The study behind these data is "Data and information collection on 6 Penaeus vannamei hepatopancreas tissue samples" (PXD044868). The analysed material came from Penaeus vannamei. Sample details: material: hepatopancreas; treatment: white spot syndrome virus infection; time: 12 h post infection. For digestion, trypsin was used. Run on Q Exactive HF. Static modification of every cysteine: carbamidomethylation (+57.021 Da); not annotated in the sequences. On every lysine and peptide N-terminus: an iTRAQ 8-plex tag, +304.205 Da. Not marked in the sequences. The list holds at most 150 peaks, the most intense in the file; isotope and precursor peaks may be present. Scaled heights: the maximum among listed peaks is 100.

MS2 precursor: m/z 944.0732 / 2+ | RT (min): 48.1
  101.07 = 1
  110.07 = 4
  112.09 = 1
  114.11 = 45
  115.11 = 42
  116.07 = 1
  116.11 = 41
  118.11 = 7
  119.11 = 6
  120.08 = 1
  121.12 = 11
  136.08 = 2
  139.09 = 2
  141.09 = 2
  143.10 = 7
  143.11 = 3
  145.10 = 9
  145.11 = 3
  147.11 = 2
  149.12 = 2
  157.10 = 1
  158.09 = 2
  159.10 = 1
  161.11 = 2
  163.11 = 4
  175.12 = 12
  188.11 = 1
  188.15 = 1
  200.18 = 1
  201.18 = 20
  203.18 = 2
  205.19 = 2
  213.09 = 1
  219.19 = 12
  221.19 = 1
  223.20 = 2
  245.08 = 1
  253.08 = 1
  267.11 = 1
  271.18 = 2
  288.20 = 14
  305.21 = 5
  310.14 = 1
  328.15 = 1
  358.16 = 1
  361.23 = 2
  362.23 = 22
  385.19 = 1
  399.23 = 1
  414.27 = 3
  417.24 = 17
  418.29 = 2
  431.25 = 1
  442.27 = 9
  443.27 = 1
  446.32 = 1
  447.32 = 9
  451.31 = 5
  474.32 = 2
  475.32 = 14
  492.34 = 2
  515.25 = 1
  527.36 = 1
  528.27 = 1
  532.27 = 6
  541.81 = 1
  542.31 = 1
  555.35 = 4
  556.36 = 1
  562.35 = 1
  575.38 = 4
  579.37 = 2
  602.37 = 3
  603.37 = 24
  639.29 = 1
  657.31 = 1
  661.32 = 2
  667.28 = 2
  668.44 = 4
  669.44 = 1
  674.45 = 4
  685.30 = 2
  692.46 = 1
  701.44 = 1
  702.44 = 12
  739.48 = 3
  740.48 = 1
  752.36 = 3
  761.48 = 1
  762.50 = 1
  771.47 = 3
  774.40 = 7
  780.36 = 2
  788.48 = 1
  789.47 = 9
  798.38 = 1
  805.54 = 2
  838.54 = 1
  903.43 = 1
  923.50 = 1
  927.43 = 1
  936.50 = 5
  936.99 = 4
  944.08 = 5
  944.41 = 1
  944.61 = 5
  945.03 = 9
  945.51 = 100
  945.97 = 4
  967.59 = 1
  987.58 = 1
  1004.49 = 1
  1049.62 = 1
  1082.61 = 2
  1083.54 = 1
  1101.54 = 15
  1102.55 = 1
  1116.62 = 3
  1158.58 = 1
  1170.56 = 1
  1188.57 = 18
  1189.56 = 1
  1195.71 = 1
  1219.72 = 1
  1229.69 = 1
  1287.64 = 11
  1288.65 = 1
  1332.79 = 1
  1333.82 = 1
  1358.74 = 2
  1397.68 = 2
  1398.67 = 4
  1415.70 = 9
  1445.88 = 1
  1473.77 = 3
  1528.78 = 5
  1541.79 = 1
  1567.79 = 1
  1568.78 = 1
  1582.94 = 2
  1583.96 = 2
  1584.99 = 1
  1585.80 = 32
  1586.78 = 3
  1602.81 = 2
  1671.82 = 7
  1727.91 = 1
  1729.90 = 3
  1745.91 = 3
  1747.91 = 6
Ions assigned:
101.07 → imm Q
110.07 → imm H
114.11 → tag reporter
115.11 → tag reporter
116.11 → tag reporter
118.11 → tag reporter
119.11 → tag reporter
121.12 → tag reporter
305.21 → tag ion
414.27 → a(1)
442.27 → b(1)
443.27 → b(1) M+1
451.31 → y(1)
527.36 → a(2)
541.81 → b(7)(2+)
542.31 → b(7)(2+) M+1
555.35 → b(2)
556.36 → b(2) M+1
562.35 → y(2)-17
579.37 → y(2)
668.44 → b(3)
669.44 → b(3) M+1
674.45 → y(3)-18
692.46 → y(3)
739.48 → b(4)
740.48 → b(4) M+1
805.54 → y(4)
838.54 → b(5)
967.59 → b(6)
1049.62 → y(6)
1082.61 → b(7)
1195.71 → b(8)
1219.72 → y(8)
1332.79 → y(9)
1445.88 → y(10)
Peptide call: HLLAVEDLLQK (0.90)
Mods: only the fixed ones | Formula: C72[13C]14H147N21[15N]2O23 | Error: -7.0 ppm | Explained intensity: 28% | Measured neutral mass: 1886.132 Da | Residues the ladder does not order: none